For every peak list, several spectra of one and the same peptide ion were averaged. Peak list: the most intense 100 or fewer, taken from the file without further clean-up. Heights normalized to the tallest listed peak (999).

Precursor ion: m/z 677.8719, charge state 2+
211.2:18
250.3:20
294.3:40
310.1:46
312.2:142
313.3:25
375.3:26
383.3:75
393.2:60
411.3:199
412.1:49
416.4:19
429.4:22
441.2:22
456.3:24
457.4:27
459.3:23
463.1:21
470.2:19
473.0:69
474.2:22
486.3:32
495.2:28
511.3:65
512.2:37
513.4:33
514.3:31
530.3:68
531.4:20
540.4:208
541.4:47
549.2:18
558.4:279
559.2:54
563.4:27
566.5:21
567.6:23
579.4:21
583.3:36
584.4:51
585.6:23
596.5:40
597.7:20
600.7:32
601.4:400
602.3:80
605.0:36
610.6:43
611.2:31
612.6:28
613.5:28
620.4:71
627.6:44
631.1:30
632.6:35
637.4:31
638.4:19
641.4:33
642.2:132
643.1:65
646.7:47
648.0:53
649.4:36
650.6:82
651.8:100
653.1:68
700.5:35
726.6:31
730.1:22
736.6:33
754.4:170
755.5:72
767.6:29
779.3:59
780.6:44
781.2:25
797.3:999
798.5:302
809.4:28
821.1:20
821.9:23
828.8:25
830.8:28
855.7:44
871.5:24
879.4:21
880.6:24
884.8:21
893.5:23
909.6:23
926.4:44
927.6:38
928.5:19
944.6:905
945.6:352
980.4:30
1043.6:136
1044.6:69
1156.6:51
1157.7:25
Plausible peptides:
#1 TPLVFPVPENNK, probability 0.99
Protein's organism: Schizosaccharomyces pombe | Stretches of unproven order: T1-P2, P8-E9, N10-K12
Peaks accounted for: 375.3 (y3); 601.4 (y5); 700.5 (y6); 797.3 (y7); 944.6 (y8); 1043.6 (y9); 1156.6 (y10); 312.2 (b3); 411.3 (b4); 558.4 (b5); 754.4 (b7); 486.3 (y4-18); 583.3 (y5-18); 294.3 (b3-18); 393.2 (b4-18); 540.4 (b5-18); 637.4 (b6-18); 383.3 (a4); 412.1 (b4 M+1); 541.4 (b5-18 M+1); 602.3 (y5 M+1); 755.5 (b7 M+1); 945.6 (y8 M+1); 1044.6 (y9 M+1); 1157.7 (y10 M+1)

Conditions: organism=Schizosaccharomyces pombe. Precursor fragmentation: CID. MS2 resolution: low (0.5 m/z tolerance).